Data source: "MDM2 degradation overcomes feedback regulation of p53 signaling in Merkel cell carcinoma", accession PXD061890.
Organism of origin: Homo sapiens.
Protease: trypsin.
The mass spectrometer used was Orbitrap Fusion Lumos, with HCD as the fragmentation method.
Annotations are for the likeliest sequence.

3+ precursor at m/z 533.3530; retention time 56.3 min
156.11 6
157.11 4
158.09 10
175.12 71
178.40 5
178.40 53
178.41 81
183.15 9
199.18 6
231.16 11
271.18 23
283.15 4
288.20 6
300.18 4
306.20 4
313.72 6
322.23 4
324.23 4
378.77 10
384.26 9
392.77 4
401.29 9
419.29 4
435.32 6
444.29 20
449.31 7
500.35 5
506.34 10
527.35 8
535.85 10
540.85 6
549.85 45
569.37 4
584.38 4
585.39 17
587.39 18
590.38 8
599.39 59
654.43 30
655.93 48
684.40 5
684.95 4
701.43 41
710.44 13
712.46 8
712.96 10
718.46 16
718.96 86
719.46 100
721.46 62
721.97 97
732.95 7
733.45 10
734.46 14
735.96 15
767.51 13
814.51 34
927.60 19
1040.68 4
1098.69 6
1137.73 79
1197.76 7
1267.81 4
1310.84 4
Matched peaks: y1-H2O = 157.11; y1-NH3 = 158.09; y1 = 175.12; b1++ = 231.16; y2-NH3 = 271.18; y2 = 288.20; internal-PLL = 324.23; y3-NH3 = 384.26; b4++ = 392.77; y3 = 401.29; b5++ = 449.31; y4 = 500.35; b6++ = 506.34; precursor-H2O+++ = 527.35; b7-H2O++ = 540.85; b7++ = 549.85; y10++ = 569.37; y5 = 587.39; b8-H2O++ = 590.38; b8++ = 599.39; b3-NH3 = 654.43; b9++ = 655.93; y6-NH3 = 684.40; y6 = 701.43; b10++ = 712.46; b10++ isotope = 712.96; b4-NH3 = 767.51; y7 = 814.51; y8 = 927.60; y9 = 1040.68; b7 = 1098.69; y10 = 1137.73; b8 = 1197.76; b9 = 1310.84
Top candidate: (+304.21)-RPLLLNSVLLR
P(correct): 0.99
Runners-up: none close
Modifications: a TMTpro tag on the N-terminus
Error: +0.5 ppm
Share of listed intensity explained: 48%
Organism: Homo sapiens
Precursor neutral mass: 1597.037 Da
Order not shown by the fragments: none